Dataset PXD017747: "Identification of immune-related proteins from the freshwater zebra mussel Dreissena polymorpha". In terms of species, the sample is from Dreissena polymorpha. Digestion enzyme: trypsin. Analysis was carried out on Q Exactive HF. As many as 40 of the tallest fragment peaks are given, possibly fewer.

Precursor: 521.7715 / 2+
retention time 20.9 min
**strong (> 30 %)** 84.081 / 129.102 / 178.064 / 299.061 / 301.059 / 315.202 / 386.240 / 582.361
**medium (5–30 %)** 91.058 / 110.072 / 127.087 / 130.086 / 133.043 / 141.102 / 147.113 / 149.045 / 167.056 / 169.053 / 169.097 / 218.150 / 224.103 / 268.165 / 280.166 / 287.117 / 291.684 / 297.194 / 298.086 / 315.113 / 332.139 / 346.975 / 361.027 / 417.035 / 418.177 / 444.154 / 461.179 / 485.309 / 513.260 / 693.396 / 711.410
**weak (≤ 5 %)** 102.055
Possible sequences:
1. C(cam)K(carb)EPVAPAK (80%)
2. (carb)-C(cam)KEPVAPAK (10%)
From protein: Sushi, von Willebrand factor type A, EGF and pentraxin domain-containing protein 1 (DPMN_082738, A0A9D3Y9T2); Observed mass: 1041.528 Da
Peak identities (first sequence): 315.20 -> y3, 582.36 -> y6, 84.08 -> immonium K-NH3, 386.24 -> y4, 129.10 -> y1-H2O, 147.11 -> y1, 315.11 -> b2-NH3, 133.04 -> a1, 711.41 -> y7, 444.15 -> b3-NH3, 693.40 -> y7-H2O, 461.18 -> b3, 332.14 -> b2, 218.15 -> y2, 130.09 -> y1-NH3, 169.10 -> AP internal, 268.17 -> PVA internal, 291.68 -> y6²⁺, 485.31 -> y5, 141.10 -> AP-CO internal, 297.19 -> y3-H2O, 513.26 -> parent-NH3²⁺, 102.06 -> immonium E